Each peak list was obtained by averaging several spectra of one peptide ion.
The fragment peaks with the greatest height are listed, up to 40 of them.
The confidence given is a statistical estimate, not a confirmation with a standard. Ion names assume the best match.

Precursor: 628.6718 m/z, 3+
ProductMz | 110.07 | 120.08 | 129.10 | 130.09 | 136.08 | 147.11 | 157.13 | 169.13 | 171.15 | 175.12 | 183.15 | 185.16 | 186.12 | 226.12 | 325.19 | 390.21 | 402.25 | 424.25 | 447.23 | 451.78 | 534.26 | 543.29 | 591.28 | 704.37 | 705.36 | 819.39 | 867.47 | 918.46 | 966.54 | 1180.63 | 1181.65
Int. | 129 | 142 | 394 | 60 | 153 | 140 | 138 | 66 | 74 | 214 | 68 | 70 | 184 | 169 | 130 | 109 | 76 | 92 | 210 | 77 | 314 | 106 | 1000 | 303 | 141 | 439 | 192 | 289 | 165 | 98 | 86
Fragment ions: 175.12 [y1 +R]; 390.21 [y4 +GTG]; 447.23 [y5 +G]; 534.26 [y6 +S]; 591.28 [y7 +G]; 704.37 [y8 +L]; 819.39 [y9 +D]; 918.46 [y10 +V]; 186.12 [b2 +GK]; 543.29 [b5 +PLM(ox)]; 867.47 [b8 +PQV]; 966.54 [b9 +V]; 1180.63 [b11 +VD]; 226.12 [internal PQ]; 325.19 [internal PQV]; 424.25 [internal PQVV]; 705.36 [y8 13C]
ID: GKPLM(ox)PQVVVDLGSGGTGR (99%)
Formula: C80H138N24O26S
Calculated mass: 1882.9935 Da
Matched intensity: 71%

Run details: Sample source (organism): Escherichia coli. MS2 fragmentation method: HCD.